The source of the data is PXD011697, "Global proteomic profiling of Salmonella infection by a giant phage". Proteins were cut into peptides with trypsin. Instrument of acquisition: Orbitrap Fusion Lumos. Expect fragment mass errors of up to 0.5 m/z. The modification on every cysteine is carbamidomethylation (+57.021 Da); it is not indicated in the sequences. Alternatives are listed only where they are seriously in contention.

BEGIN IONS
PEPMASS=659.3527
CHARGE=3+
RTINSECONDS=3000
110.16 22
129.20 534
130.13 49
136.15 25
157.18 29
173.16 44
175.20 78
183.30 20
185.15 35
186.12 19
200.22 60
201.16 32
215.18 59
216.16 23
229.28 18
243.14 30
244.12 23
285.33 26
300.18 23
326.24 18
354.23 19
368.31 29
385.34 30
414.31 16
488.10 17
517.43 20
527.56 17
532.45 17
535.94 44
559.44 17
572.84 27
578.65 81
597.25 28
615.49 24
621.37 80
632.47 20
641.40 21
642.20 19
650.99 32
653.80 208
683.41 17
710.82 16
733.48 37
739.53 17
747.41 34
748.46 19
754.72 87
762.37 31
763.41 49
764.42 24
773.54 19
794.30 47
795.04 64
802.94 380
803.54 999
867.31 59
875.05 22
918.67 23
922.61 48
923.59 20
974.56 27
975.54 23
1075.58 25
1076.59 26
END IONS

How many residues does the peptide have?
18 residues.

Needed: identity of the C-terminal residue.
Arginine (R).

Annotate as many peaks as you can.
110.16 [Imm-H], 157.18 [y1-18], 173.16 [b2], 175.20 [y1], 368.31 [y3-17], 385.34 [y3], 578.65 [y15(3+)], 621.37 [y17(3+)], 754.72 [y13(2+)], 802.94 [y14(2+)], 867.31 [y15(2+)], 922.61 [y8], 923.59 [y8 isotope]

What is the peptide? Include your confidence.
DGAKPSDLNRPGHVFPLR
P(correct): 0.99

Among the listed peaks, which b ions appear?
b2.

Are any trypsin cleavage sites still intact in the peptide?
It has none.

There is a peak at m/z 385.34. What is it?
At m/z 385.34: y3, corresponding to the last 3 residues (PLR), charge 1+.